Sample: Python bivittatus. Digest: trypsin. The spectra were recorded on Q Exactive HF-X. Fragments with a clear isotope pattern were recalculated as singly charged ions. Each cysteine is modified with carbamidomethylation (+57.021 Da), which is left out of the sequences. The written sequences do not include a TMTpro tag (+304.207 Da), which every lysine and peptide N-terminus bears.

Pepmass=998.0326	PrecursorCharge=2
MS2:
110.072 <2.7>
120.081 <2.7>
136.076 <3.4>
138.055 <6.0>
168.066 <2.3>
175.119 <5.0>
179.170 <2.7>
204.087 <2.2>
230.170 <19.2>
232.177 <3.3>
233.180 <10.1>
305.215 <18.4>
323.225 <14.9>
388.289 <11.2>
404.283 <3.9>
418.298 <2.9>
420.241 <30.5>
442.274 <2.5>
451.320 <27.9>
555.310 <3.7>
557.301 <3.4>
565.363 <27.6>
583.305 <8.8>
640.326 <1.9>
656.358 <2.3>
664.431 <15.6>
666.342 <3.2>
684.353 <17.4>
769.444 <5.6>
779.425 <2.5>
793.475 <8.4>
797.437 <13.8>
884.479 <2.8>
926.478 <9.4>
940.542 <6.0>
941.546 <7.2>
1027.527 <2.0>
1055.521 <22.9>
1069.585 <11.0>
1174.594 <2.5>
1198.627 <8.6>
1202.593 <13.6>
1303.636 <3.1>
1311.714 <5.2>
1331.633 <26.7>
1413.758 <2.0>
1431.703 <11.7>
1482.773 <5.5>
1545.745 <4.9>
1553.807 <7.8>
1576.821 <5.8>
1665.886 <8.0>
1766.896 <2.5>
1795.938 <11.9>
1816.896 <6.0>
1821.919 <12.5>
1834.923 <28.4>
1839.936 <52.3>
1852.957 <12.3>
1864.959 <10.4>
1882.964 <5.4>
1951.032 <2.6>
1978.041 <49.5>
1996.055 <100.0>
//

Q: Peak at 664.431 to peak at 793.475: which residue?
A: That is a gap of 129.044, so it matches glutamate (E) (residue mass 129.043).

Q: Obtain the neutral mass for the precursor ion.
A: Neutral mass: 1994.051 Da; formula: (m/z − 1.00728) × 2.

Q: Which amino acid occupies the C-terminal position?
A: That is lysine (K).

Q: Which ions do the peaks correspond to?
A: 451.320: y1, 565.363: y2, 664.431: y3, 793.475: y4, 940.542: y5, 1069.585: y6, 1198.627: y7, 1311.714: y8, 656.358: y8^2, 420.241: b1, 583.305: b2, 684.353: b3, 797.437: b4, 926.478: b5, 1055.521: b6, 1202.593: b7, 1331.633: b8, 666.342: b3-H2O, 779.425: b4-H2O, 555.310: a2, 769.444: a4, 1027.527: a6, 1174.594: a7, 1303.636: a8, 120.081: imm(F), 136.076: imm(Y), 305.215: cleaved tag, 941.546: y5 isotope

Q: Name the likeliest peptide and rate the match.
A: DYTLEEFEVNK - high

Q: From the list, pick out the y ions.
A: y1, y2, y3, y4, y5, y6, y7 and y8.

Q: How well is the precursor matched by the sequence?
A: Calculated m/z: 998.0320; error: +0.6 ppm.

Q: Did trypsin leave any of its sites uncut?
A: No site was missed.